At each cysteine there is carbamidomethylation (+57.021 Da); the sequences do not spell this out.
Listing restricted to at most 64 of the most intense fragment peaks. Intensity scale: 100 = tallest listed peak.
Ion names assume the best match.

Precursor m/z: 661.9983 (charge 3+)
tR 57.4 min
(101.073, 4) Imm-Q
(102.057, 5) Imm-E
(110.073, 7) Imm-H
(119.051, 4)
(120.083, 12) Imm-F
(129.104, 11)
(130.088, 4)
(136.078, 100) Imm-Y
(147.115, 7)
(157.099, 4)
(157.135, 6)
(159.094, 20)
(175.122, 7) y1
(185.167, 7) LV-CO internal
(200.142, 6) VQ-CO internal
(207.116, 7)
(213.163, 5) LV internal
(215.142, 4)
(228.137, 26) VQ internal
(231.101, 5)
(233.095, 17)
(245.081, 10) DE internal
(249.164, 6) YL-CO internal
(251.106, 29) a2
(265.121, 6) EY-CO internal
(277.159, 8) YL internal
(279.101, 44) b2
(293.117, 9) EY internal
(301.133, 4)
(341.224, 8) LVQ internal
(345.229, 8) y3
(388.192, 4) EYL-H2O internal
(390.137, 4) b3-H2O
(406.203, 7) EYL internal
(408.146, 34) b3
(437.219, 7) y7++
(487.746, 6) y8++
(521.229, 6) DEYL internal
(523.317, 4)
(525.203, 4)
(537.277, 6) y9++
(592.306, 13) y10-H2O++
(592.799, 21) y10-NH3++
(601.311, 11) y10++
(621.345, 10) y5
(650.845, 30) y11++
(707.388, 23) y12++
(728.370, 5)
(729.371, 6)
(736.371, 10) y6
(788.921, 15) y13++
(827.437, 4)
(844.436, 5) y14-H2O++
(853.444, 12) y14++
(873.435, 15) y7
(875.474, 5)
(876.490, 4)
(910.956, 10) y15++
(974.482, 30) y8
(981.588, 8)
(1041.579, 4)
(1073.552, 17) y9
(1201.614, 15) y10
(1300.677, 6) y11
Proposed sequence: YDEYLVQVTHDFEGLR
Confidence in the match: confident
Molecular formula: C90H130N22O29
Monoisotopic mass: 1982.9374 Da
Precursor mass error: +18.0 ppm
Backbone bonds with an ion: 13 of 15
Observed mass: 1982.973 Da
Order not fixed by the main ion series: F12-E13, G14-L15

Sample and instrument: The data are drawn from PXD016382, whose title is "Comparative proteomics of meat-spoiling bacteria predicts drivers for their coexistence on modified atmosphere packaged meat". Experimental condition: material: bacterial cells; medium: meat simulation medium; time: exponential growth phase. The protease used was trypsin. Run on Q Exactive HF-X, fragmented with HCD.